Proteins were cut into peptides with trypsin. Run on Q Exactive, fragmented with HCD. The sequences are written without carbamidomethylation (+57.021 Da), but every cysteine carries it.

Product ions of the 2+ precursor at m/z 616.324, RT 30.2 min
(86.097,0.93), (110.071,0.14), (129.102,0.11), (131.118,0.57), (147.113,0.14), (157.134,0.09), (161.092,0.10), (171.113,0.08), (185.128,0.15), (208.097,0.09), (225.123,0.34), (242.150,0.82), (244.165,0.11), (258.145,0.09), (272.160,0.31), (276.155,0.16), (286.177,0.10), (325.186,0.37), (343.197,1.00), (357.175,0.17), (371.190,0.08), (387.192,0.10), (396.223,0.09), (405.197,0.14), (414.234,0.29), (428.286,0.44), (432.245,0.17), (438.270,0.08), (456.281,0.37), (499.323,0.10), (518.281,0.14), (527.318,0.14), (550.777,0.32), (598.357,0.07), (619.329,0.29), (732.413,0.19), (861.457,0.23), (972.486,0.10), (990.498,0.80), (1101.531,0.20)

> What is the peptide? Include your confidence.
LQEELTLEEK
Assignment confidence: 99%
Close rivals: n/a

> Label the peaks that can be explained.
86.097 immonium L/I; 129.102 y1-H2O; 147.113 y1; 225.123 b2-NH3; 242.150 b2; 258.145 y2-H2O; 276.155 y2; 343.197 a3; 371.190 b3; 405.197 y3; 518.281 y4; 550.777 y9-H2O^2; 619.329 y5; 732.413 y6; 861.457 y7; 972.486 y8-H2O; 990.498 y8; 1101.531 y9-NH3

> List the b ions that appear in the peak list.
b2 and b3.